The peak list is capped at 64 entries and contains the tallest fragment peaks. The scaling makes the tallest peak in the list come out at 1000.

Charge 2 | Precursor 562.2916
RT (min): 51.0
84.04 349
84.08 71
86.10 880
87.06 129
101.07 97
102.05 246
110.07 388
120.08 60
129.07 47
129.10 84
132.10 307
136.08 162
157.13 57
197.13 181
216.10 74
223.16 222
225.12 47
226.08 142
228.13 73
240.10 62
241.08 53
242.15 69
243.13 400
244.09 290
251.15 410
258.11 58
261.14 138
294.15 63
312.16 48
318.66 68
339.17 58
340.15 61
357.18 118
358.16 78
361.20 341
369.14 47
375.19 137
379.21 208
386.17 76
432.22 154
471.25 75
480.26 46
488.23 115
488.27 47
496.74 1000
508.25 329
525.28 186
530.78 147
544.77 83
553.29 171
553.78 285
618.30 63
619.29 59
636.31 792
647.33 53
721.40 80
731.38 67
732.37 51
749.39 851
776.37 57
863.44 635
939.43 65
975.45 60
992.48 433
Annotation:
84.04  imm(E-18)
86.10  imm(L/I)
87.06  imm(N)
101.07  imm(Q)
102.05  imm(E)
110.07  imm(H)
132.10  y1
216.10  NE-28 internal
223.16  a2
226.08  NE-18 internal
228.13  LN internal
240.10  QE-18 internal
242.15  LQ internal
243.13  y2-18
244.09  NE internal
251.15  b2
258.11  QE internal
261.14  y2
318.66  b5^2
357.18  y3-18
358.16  y3-17
361.20  b3-18
375.19  y3
379.21  b3
386.17  QEQ internal
432.22  b7^2
471.25  y4-17
480.26  a4
488.23  b8-17^2
488.27  y4
496.74  b8^2
508.25  b4
553.29  parent-18^2
553.78  parent-17^2
618.30  b5-18
619.29  b5-17
636.31  b5
721.40  a6
731.38  b6-18
732.37  b6-17
749.39  b6
863.44  b7
975.45  b8-17
992.48  b8
ID: HLQEQLNEL [very strong, 99%]
Mods: none
Cleavages seen: 7 of 8
Protein's organism: Homo sapiens
Residues whose order the peaks leave open: H1-L2

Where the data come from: Organism of origin: Homo sapiens. The peptides were analyzed without enzymatic digestion. Recorded with HCD fragmentation (instrument: Orbitrap Fusion).